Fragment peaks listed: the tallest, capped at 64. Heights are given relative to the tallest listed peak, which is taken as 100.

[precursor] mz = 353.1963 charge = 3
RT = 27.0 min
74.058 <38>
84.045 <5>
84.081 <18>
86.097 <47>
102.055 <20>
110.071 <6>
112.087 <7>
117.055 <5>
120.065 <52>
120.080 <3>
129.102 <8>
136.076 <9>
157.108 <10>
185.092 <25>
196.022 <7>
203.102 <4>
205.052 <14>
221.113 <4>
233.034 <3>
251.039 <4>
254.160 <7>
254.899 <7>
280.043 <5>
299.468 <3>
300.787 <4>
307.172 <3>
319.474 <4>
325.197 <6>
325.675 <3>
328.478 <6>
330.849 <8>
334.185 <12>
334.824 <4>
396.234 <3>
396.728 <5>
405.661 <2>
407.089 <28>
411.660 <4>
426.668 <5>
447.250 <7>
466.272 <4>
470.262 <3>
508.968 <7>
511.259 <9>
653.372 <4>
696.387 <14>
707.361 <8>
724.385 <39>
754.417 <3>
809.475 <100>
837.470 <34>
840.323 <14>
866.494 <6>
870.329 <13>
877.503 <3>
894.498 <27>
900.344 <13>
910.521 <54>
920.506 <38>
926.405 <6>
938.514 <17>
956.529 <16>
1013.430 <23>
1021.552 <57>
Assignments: 120.065 y1 +T; 221.113 y2 +T; 254.160 b2 +RP; 325.197 b3 +A; 396.234 b4 +A; 511.259 b5 +D; 334.185 b6++ +R; 724.385 b7 +G; 837.470 b8 +L; 938.514 b9 +T; 102.055 y1-H2O; 203.102 y2-H2O; 325.675 b6-NH3++; 707.361 b7-NH3; 920.506 b9-H2O; 696.387 a7; 809.475 a8; 910.521 a9; 86.097 L/I immonium; 112.087 R-NH3 immonium
Top candidate: RPAADRGLTT [0.99]
PTMs: none | Chemical formula: C43H76N16O15 | Mass error: -0.5 ppm | Explained intensity: 52%

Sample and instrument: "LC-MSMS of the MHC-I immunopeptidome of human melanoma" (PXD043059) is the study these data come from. Sample: Homo sapiens. Conditions of this sample: extract: MHC class I immunoprecipitated peptides. A protease was not used on the sample before the peptides were measured. Instrument: orbitrap.